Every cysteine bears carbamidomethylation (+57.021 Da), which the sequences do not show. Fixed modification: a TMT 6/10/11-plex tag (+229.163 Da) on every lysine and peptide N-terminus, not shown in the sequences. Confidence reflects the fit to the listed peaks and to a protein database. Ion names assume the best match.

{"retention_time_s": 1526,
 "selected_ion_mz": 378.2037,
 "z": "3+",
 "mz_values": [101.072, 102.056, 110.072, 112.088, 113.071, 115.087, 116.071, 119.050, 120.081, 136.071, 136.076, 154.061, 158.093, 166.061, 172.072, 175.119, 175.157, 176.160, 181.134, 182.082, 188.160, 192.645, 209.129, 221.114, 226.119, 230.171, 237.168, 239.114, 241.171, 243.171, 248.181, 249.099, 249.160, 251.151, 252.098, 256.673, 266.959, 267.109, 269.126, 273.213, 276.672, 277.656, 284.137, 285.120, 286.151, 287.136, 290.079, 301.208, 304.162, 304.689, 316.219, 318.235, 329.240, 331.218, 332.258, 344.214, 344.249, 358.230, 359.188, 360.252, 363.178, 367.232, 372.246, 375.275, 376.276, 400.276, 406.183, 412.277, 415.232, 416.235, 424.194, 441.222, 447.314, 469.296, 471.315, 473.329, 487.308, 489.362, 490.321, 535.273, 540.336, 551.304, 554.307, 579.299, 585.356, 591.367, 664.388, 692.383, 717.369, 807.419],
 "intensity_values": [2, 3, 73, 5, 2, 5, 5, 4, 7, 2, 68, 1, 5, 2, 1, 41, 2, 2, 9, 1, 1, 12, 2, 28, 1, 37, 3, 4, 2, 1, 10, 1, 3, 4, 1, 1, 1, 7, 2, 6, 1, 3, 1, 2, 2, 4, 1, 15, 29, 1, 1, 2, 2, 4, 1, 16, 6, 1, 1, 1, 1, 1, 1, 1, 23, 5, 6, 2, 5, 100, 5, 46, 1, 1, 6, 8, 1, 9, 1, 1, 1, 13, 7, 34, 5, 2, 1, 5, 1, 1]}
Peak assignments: y(1)+ at 175.119, y(2)+ at 304.162, y(3)+ at 441.222, y(3)++ at 221.114, y(4)+ at 554.307, y(4)++ at 277.656, y(5)+ at 717.369, y(5)++ at 359.188, b(1)+ at 301.208, b(2)+ at 416.235, b(3)+ at 579.299, b(4)+ at 692.383, y(1)-NH3+ at 158.093, y(2)-H2O+ at 286.151, y(2)-NH3+ at 287.136, y(3)-NH3+ at 424.194, a(1)+ at 273.213, a(3)+ at 551.304, a(4)+ at 664.388, internal-HE-CO at 239.114, internal-HE-H2O at 249.099, internal-LH at 251.151, internal-HE at 267.109, immonium E at 102.056, immonium H at 110.072, immonium R-NH3 at 112.088, immonium Y at 136.076, tag ion at 230.171
Rank 1: ADYLHER [99%]
Theoretical neutral mass: 1131.5876 Da
Cleavages seen: 6 of 6
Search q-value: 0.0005
Peptide ends: one end was not made by the enzyme

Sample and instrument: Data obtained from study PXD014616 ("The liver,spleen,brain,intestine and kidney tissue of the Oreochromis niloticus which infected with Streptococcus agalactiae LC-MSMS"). Species: Oreochromis niloticus niloticus. Sample conditions: fraction: 5. Protease used: trypsin. Run on Q Exactive, fragmented with HCD.